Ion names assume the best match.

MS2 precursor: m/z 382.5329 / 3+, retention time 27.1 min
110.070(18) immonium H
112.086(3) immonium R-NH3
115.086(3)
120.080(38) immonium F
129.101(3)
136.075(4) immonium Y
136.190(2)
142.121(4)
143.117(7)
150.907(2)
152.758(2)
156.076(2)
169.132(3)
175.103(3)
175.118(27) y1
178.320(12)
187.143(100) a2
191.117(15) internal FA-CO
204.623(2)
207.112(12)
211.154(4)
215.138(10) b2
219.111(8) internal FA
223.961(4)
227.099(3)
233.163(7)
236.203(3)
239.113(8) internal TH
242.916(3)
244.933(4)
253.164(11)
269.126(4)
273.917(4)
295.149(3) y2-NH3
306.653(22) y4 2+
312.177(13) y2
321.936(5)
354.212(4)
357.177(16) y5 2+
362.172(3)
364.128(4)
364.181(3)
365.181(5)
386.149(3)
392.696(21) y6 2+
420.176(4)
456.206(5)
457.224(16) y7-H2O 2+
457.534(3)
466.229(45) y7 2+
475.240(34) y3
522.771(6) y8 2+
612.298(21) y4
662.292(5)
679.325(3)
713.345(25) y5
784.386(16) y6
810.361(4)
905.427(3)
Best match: TLFATHYHR - firm, 99%
Chemical formula: C53H76N16O13
Precursor error: -0.8 ppm
Backbone bonds with an ion: 8 of 8
Measured neutral mass: 1144.577 Da
Residues the ladder does not order: none

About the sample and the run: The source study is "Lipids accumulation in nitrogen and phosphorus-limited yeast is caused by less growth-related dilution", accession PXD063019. The study's record names Yarrowia lipolytica and Rhodotorula toruloides. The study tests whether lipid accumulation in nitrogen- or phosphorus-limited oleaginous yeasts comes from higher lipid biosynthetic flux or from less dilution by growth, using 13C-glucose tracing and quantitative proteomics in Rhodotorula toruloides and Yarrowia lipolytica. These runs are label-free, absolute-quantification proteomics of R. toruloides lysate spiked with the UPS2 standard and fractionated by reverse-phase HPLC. The sample: strain: IFO0880; material: cells; method: label-free data-dependent acquisition, Orbitrap Fusion Lumos. Proteolysis was carried out with trypsin. The technique used to fragment the peptides was HCD.